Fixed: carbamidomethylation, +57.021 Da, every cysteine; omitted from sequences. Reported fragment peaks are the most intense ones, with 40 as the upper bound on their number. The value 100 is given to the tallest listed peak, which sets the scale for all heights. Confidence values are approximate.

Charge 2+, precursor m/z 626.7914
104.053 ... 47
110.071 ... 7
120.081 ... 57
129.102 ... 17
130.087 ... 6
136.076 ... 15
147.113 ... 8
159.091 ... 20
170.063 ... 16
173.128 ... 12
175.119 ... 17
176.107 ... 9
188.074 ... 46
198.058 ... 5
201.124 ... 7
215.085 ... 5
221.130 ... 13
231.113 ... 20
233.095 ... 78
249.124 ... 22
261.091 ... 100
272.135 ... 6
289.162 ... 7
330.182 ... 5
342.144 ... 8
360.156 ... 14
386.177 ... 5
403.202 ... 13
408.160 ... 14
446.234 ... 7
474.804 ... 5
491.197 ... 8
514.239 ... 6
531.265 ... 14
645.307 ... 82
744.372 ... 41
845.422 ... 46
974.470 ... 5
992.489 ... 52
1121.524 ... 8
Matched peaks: {"y1": 175.119, "y2": 289.162, "y3": 403.202, "y4": 531.265, "y5": 645.307, "y6": 744.372, "y7": 845.422, "y8": 992.489, "y9": 1121.524, "b2": 261.091, "b3": 408.160, "y2-NH3": 272.135, "y3-NH3": 386.177, "y4-NH3": 514.239, "y8-H2O": 974.470, "b4-H2O": 491.197, "a2": 233.095, "internal-TV-CO": 173.128, "internal-TV": 201.124, "internal-FT-CO": 221.130, "internal-FT-H2O": 231.113, "internal-FT": 249.124, "imm(M)": 104.053, "imm(F)": 120.081}
Peptide candidates: {"MEFTVNQNNR": "confident, 99%"}
Formula: C51H81N17O18S
Calculated mass: 1251.5666 Da
Error: +1.3 ppm
Matched intensity: 78%
Bonds covered: 9 of 9

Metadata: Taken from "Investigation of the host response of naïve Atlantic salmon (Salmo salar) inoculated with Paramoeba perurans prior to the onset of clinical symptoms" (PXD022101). This sample is of Salmo salar origin. Sample conditions: material: blood serum. Digestion protease: trypsin. The fragmentation method was HCD, and the measurements were made on Q Exactive.